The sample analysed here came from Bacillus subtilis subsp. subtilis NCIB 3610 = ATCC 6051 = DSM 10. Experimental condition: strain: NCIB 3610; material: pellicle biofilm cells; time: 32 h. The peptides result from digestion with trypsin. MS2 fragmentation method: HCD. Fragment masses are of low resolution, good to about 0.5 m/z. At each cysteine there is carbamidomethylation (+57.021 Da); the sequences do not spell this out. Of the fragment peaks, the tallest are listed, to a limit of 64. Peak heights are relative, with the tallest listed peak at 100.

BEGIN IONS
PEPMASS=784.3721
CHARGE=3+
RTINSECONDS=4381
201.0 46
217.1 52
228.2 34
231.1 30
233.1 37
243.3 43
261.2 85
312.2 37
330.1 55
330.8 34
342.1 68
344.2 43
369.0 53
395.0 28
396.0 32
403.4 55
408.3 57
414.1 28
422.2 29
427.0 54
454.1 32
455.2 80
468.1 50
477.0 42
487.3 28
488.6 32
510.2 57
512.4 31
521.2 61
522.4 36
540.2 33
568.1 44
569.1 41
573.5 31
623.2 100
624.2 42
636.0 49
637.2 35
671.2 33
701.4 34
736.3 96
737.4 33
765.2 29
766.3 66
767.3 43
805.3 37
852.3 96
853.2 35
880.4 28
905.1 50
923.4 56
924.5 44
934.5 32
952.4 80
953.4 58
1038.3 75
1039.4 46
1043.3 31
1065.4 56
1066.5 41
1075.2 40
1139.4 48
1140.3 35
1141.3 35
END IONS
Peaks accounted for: 521.2 y4, 765.2 y6, 852.3 y7, 923.4 y8, 1038.3 y9, 1139.4 y10, 1043.3 y18++, 395.0 b4, 510.2 b5, 623.2 b6, 736.3 b7, 952.4 b9, 1065.4 b10, 261.2 y2 or y4++, 624.2 b6 13C, 737.4 b7 13C, 853.2 y7 13C, 953.4 b9 13C, 1039.4 y9 13C, 1066.5 b10 13C, 1140.3 y10 13C
Proposed peptides:
  PAPEDIISELFTDASEDLM[+15.9949]NK (confidence 99%)
Formula: C101H159N23O39S
Intensity explained: 40%
Bonds covered: 13 of 20
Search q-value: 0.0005
Protein: Uncharacterized protein YitL (yitL, O06747)
Location: 148-168
Species: Bacillus subtilis
Measured neutral mass: 2350.094 Da
Order taken from the database: P1-P3, S8-E9, E16-D17, L18-K21